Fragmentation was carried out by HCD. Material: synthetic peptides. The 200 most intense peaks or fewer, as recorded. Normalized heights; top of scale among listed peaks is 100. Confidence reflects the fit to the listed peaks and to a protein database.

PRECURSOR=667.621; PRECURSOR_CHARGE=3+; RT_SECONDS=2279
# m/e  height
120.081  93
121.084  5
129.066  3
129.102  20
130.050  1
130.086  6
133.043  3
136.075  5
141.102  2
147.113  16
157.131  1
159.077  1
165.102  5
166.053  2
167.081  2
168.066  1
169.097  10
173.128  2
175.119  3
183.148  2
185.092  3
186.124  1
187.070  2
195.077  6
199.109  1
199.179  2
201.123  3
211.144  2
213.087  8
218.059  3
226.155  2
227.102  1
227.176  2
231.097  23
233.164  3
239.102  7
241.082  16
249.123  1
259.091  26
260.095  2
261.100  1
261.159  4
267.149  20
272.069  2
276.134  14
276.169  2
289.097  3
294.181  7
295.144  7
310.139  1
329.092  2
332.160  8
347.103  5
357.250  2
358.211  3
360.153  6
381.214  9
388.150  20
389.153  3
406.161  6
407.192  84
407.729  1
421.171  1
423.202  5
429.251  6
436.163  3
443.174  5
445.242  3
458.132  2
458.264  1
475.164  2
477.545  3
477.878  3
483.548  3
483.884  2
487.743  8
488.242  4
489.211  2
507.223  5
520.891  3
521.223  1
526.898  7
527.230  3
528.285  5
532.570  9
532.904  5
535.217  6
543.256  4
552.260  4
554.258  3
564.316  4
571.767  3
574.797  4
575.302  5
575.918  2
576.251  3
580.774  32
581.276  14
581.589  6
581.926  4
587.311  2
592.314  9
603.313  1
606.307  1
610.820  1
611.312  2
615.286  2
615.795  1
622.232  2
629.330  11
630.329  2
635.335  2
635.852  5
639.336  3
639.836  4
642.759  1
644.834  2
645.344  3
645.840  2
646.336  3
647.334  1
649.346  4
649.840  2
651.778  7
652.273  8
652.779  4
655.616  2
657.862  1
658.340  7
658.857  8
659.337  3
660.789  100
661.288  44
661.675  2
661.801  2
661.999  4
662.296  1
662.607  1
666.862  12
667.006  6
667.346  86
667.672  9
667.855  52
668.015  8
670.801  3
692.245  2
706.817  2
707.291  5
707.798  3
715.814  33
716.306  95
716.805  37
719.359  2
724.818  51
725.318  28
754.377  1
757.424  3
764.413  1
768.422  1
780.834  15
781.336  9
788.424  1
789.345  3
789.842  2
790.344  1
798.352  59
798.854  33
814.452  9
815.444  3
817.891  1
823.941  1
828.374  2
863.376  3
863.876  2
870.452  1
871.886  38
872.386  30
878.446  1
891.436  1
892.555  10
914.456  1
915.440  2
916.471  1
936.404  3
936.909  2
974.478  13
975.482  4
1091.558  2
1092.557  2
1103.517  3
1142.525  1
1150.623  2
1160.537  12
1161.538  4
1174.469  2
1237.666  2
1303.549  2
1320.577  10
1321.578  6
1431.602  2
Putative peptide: EEFFQC(+57.02)GEC(+57.02)GKTFSFK, high, 99%
Mods: carbamidomethylation on C6 and carbamidomethylation on C9
Elemental formula: C89H125N21O28S2
Order taken from the database: none
Assigned peaks:
660.789: y11²⁺
716.306: y12-NH3²⁺
120.081: Imm-F
798.352: y13²⁺
724.818: y12²⁺
661.288: y11²⁺ 13C
871.886: y14²⁺
716.805: y12-NH3²⁺ 13C
715.814: y12-H2O²⁺
798.854: y13²⁺ 13C
580.774: y10²⁺
872.386: y14²⁺ 13C
725.318: y12²⁺ 13C
259.091: b2
231.097: a2
129.102: y1-H2O
388.150: b3-H2O
267.149: internal FF-CO
241.082: b2-H2O
147.113: y1
581.276: y10²⁺ 13C
276.134: internal FQ
974.478: y8
1160.537: y10
629.330: y5
1320.577: y11
532.570: y13³⁺
814.452: y7
381.214: y3
652.273: y11-NH3²⁺
487.743: y8²⁺
294.181: y2
651.778: y11-H2O²⁺
295.144: internal FF
535.217: b4-H2O
130.086: y1-NH3
406.161: b3
1321.578: y11 13C
528.285: y4
532.904: y13³⁺ 13C
347.103: internal C(+57.02)GE
423.202: internal FFQ
121.084: Imm-F 13C
543.256: y9-H2O²⁺
488.242: y8²⁺ 13C
552.260: y9²⁺
1161.538: y10 13C
652.779: y11-NH3²⁺ 13C
975.482: y8 13C
436.163: internal FQC(+57.02)
863.376: y14-NH3²⁺
289.097: internal QC(+57.02)
936.404: y15²⁺
389.153: b3-H2O 13C
757.424: y6
789.345: y13-H2O²⁺
133.043: Imm-C(cam)
571.767: y10-H2O²⁺
1103.517: y9
218.059: internal C(+57.02)G
187.070: internal GE
936.909: y15²⁺ 13C
630.329: y5 13C
789.842: y13-H2O²⁺ 13C
260.095: b2 13C
329.092: internal C(+57.02)GE-H2O
1431.602: y12-NH3
863.876: y14-NH3²⁺ 13C
1303.549: y11-NH3
475.164: internal QC(+57.02)GE
276.169: y2-H2O
1142.525: y10-H2O
186.124: internal GK
790.344: y13-H2O²⁺ 13C2
261.100: internal QC(+57.02)-CO
159.077: internal GE-CO
249.123: internal TF
407.729: y7²⁺